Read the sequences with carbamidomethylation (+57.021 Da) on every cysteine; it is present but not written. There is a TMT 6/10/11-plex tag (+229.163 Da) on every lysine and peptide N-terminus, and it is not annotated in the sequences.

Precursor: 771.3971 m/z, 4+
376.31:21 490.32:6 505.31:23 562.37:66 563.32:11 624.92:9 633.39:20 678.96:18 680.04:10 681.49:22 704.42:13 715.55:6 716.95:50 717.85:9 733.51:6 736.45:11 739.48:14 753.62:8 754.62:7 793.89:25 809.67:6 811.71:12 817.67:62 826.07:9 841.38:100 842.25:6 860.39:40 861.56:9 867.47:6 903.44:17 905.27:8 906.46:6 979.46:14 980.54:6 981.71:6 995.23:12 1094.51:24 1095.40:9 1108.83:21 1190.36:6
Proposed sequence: DDVSSFVDPGLALQDAQDLYAAGEK (99%)
Mods: only the fixed ones; Formula: C130[13C]8H214N30[15N]2O47; Precursor error: +1.4 ppm; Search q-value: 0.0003; Protein match: Annexin A8 (ANXA8, P13928); Organism: Homo sapiens
Annotation:
- 376.31: y1
- 505.31: y2
- 562.37: y3
- 563.32: y3 M+1
- 624.92: b10++
- 633.39: y4
- 681.49: b11++
- 704.42: y5
- 716.95: b12++
- 733.51: b5
- 826.07: y13++
- 867.47: y6
- 979.46: b7
- 995.23: y17++
- 1094.51: b8
- 1095.40: b8 M+1
- 1108.83: b19++
- 1190.36: b20++

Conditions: Species sampled: Homo sapiens. The sample: fraction: 18. The digestion used trypsin. The measurements used Orbitrap Fusion Lumos as the mass spectrometer and CID for fragmentation. Fragment tolerance: 0.5 m/z.